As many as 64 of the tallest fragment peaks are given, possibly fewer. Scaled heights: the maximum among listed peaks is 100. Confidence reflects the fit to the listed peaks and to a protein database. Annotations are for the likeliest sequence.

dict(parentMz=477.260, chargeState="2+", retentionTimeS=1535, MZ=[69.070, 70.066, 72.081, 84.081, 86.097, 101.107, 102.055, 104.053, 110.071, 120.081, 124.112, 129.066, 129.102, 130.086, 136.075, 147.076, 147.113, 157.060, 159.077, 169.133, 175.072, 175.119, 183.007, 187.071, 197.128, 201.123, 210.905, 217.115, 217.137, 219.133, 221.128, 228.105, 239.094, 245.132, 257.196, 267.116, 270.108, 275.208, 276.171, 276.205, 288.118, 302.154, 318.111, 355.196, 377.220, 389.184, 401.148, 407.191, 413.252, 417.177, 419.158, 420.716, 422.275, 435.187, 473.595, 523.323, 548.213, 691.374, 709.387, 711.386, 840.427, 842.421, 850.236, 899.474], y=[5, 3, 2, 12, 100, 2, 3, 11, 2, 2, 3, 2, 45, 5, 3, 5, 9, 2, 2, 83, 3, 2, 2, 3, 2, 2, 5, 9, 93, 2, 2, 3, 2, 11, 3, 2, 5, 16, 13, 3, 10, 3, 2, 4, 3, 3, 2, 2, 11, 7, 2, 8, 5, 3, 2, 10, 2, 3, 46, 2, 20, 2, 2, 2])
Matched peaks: {"84.081": "immonium K-NH3", "86.097": "immonium L/I", "101.107": "immonium K", "102.055": "immonium E", "104.053": "immonium M", "120.081": "immonium F", "129.102": "y1-H2O+", "130.086": "y1-NH3+", "147.113": "y1+", "159.077": "int(GE-CO)", "187.071": "int(GE)", "217.137": "a2+", "245.132": "b2+", "257.196": "y2-H2O+", "270.108": "int(GET-H2O)", "275.208": "y2+", "276.171": "int(FK)", "288.118": "int(GET)", "302.154": "b3+", "318.111": "int(MGE)", "355.196": "y6++", "377.220": "int(TFK)", "419.158": "int(MGET)", "420.716": "y7++", "422.275": "y3+", "435.187": "int(GETF)", "523.323": "y4+", "691.374": "y6-H2O+", "709.387": "y6+", "840.427": "y7+"}
Best candidate: IMGETFKK
Certainty: almost certain, 99%
Other possibilities: none close
Formula: C43H72N10O12S; Calculated mass: 952.5052 Da; Explained intensity: 71%; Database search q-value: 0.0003; Protein's organism: Mus musculus; Neutral mass: 952.505 Da

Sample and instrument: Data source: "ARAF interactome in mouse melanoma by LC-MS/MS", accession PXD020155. The sample comes from Mus musculus. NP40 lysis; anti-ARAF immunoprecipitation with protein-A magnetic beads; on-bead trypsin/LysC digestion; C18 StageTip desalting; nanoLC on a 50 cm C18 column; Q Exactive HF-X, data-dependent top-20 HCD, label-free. Peptides were produced with trypsin as the protease. Run on Q Exactive HF-X, fragmented with HCD.